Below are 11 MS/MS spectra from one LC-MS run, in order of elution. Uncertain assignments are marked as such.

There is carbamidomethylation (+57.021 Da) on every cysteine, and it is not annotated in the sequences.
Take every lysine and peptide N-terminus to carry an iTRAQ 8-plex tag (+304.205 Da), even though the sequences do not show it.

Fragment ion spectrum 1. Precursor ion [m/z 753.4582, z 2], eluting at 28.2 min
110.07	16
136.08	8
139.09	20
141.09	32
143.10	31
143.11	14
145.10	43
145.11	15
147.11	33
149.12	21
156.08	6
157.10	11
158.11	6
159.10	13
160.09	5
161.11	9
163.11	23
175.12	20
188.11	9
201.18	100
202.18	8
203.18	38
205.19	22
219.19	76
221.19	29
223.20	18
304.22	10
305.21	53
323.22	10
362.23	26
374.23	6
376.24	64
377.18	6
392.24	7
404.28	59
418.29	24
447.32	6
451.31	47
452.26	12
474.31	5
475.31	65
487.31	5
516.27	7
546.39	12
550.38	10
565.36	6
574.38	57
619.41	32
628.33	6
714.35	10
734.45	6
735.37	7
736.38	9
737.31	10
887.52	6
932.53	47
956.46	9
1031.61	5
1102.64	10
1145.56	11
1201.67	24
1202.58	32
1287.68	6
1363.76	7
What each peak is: 475.31 b2, 404.28 b1, 574.38 b3, 932.53 y6, 451.31 y1, 619.41 y3, 546.39 a3, 1102.64 y8, 887.52 b6, 447.32 a2, 1031.61 y7
Suggested sequence: VAVPSEPAK
How sure: 65%

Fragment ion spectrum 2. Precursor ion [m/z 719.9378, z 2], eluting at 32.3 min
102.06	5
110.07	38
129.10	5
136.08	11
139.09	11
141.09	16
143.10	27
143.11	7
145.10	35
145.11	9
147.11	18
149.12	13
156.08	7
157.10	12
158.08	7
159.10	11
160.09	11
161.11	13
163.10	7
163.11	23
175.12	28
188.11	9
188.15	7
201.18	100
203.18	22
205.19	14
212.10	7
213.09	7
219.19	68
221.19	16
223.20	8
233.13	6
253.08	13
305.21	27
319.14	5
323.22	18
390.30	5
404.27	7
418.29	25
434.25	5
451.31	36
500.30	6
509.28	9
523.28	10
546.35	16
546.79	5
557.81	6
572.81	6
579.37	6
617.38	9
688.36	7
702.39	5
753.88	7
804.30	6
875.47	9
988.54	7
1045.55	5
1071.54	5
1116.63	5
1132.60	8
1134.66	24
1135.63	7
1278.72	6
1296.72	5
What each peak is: 451.31 y1, 418.29 b1, 546.35 b2, 875.47 b5, 390.30 a1, 102.06 imm E
Suggested sequence: LQAEELK
How sure: 40%

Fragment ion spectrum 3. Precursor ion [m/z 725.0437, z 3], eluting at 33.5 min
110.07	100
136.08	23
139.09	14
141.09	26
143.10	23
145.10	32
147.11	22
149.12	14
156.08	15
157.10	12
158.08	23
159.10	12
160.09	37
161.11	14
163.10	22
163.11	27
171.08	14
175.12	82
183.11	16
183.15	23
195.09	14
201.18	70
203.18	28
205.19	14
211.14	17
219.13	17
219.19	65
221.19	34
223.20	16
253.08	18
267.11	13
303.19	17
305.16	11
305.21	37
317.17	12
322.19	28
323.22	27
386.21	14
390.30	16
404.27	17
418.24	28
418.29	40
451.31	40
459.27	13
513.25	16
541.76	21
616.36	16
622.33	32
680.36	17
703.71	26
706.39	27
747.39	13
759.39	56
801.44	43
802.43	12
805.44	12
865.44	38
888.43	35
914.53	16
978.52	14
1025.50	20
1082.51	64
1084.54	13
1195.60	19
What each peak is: 110.07 imm H, 175.12 y1, 1082.51 y9, 759.39 y6, 801.44 b5-CH4SO, 418.29 b1, 865.44 b5, 888.43 y7, 622.33 y5, 703.71 p-CH4SO^3+, 136.08 imm Y, 541.76 y9^2+, 1025.50 y8, 1195.60 y10, 680.36 b3, 390.30 a1, 616.36 b3-CH4SO, 914.53 b6-CH4SO, 513.25 y8^2+, 978.52 b6, 747.39 y13^2+, 459.27 y4
Suggested sequence: IM[Oxidation]DANIIGHEHYNVAR
How sure: 99%
Cleavages seen: 11 of 15 | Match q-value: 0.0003

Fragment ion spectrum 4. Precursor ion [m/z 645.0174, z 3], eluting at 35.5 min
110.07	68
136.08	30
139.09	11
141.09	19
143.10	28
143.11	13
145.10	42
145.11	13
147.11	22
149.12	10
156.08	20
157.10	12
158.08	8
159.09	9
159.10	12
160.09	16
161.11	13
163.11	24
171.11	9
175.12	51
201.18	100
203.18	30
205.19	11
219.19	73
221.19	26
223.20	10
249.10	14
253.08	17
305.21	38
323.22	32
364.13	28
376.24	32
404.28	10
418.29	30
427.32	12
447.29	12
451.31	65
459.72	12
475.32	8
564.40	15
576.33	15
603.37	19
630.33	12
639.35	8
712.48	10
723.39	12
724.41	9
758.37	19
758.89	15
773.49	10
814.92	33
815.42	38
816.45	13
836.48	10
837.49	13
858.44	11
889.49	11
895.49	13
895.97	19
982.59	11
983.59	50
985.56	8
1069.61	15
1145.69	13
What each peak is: 175.12 y1, 418.29 b1, 603.37 b3, 758.37 y13^2+, 459.72 y7^2+, 773.49 b5, 639.35 p-NH3^3+
Suggested sequence: LANIGLENTEENRR
How sure: 65%

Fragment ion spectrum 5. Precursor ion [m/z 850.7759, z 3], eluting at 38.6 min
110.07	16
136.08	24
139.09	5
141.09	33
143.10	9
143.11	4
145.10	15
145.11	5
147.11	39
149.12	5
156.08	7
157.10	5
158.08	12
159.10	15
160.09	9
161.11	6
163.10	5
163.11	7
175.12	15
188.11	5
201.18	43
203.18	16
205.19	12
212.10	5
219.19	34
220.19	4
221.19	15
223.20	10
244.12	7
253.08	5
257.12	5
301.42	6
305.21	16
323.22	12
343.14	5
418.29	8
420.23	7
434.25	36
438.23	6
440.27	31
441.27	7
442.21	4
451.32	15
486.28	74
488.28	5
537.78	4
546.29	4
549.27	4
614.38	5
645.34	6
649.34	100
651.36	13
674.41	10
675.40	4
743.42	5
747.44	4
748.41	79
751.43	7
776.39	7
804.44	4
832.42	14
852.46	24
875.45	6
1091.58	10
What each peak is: 434.25 b1, 136.08 imm Y, 110.07 imm H, 451.32 y1, 1091.58 y6, 776.39 b4, 645.34 b3, 875.45 b5, 614.38 y2, 743.42 y3, 537.78 y6-NH3^2+, 546.29 y6^2+
Suggested sequence: EPNMVVENLEPNHEYK
How sure: 90%
Cleavages seen: 8 of 15 | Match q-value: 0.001

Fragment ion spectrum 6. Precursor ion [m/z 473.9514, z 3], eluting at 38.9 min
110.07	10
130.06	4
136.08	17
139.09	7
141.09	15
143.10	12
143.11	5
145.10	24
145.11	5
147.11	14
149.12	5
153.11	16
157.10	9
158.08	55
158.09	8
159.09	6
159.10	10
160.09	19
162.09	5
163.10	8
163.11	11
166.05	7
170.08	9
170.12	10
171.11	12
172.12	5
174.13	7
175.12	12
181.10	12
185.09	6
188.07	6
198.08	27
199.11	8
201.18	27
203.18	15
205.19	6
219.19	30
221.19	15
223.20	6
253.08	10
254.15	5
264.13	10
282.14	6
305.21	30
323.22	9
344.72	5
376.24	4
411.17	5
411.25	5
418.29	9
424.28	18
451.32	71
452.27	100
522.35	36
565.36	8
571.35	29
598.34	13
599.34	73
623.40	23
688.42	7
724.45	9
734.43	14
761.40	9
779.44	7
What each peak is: 452.27 b1, 599.34 b2, 451.32 y1, 522.35 y2, 305.21 tag ion, 571.35 a2, 623.40 y3, 424.28 a1, 724.45 y4, 779.44 b4-H2O, 411.25 y5^2+
Suggested sequence: FFPTTAK
How sure: 95%
Cleavages seen: 6 of 6 | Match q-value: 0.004

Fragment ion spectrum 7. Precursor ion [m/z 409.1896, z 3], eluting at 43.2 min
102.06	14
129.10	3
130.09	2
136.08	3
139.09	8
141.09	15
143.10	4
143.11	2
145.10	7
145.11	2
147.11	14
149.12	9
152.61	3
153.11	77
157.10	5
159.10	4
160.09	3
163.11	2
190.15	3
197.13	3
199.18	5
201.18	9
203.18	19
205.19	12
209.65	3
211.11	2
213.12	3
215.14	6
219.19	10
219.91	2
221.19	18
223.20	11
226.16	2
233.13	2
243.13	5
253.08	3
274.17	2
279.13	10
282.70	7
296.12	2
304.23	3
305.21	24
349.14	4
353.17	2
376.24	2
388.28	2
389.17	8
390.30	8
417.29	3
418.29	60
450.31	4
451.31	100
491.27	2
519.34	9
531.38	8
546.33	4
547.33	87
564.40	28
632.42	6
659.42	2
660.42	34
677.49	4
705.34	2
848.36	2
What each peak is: no ion series assigned
Suggested sequence: not identified

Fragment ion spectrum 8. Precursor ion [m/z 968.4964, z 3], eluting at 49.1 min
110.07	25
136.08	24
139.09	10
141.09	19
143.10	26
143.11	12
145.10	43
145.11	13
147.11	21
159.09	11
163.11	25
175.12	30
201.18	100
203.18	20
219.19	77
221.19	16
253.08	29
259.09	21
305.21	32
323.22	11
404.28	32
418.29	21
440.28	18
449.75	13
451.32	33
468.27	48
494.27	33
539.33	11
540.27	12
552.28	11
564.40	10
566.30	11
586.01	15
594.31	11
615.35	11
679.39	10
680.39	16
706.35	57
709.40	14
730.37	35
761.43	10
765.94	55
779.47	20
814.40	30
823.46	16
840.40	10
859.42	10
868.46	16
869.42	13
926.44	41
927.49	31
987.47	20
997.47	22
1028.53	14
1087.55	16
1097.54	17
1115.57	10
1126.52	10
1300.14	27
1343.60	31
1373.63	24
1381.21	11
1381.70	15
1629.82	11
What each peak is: 765.94 y10^2+, 468.27 b1, 730.37 b3, 451.32 y1, 136.08 imm Y, 1373.63 b9, 987.47 b5, 440.28 a1, 1087.55 y16^2+, 823.46 y11^2+, 709.40 y9^2+, 539.33 y6^2+, 615.35 b2, 564.40 y2, 859.42 b4, 1126.52 b7-NH3
Suggested sequence: YFDEQVGDDLPNEVREELK
How sure: 99%
Cleavages seen: 11 of 18 | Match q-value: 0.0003

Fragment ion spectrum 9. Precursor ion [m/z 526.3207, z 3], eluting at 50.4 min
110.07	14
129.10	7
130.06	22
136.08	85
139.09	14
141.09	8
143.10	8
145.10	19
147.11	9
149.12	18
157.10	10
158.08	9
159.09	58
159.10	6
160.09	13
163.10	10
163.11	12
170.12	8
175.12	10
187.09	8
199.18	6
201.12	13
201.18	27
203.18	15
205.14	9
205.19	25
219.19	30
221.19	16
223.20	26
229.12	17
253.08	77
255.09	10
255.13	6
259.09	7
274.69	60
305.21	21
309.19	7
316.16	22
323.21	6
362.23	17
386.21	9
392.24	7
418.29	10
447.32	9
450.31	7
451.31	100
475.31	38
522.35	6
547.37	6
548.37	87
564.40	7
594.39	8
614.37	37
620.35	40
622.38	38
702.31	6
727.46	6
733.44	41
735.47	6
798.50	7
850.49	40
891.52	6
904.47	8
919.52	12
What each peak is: 451.31 y1, 136.08 imm Y, 850.49 b5, 622.38 b3, 475.31 b2, 614.37 y2, 305.21 tag ion, 362.23 b1, 447.32 a2, 594.39 a3, 735.47 b4, 727.46 y3
Suggested sequence: GLFIDIYK
How sure: 95%
Cleavages seen: 7 of 7 | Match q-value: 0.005

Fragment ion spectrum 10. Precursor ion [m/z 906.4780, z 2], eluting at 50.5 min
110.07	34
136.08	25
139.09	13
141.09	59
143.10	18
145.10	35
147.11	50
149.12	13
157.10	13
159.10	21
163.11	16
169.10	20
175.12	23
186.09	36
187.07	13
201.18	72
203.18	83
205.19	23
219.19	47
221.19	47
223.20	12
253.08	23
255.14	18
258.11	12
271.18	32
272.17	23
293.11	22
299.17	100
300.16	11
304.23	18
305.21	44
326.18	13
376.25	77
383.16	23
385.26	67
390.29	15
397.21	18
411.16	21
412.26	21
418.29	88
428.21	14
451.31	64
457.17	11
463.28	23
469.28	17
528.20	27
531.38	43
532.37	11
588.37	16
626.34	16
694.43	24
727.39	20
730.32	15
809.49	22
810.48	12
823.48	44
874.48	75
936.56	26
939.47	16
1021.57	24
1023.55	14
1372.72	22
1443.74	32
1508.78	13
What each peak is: 376.25 b1, 874.48 p-CH4SO^2+, 385.26 y3, 136.08 imm Y, 1021.57 y9-CH4SO, 175.12 y1, 463.28 b2, 272.17 y2, 727.39 b4, 255.14 y2-NH3, 626.34 b3, 939.47 b6
Suggested sequence: ASYTPDLLM[Oxidation]DLPR
How sure: 99%
Cleavages seen: 8 of 12 | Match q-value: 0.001

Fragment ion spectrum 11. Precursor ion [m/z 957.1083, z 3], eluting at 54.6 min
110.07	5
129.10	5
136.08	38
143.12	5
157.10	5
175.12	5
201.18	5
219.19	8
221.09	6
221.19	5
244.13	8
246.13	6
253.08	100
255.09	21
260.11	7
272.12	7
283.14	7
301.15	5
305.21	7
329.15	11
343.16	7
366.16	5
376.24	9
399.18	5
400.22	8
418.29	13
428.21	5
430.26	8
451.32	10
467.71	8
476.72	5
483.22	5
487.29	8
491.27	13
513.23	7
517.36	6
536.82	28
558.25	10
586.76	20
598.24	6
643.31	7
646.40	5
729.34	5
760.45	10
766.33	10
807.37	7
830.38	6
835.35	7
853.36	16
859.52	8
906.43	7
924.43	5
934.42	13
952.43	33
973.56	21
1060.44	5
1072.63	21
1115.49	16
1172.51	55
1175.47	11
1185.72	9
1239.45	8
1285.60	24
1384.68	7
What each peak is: no ion series assigned
Suggested sequence: unknown
Part of the spectrum fits: IVENVNVIIATYNDDTGPM[Oxidation]GEMR (3+), giving 175.12 y1, 517.36 b2, 760.45 b4, 859.52 b5, 973.56 b6, 1072.63 b7, 1185.72 b8

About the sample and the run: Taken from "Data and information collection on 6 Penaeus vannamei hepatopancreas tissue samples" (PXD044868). Sample from Penaeus vannamei. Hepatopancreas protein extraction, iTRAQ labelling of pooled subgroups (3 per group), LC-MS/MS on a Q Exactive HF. The sample: material: hepatopancreas; treatment: white spot syndrome virus infection; time: 12 h post infection. The proteins underwent trypsin digestion. Data acquired on Q Exactive HF.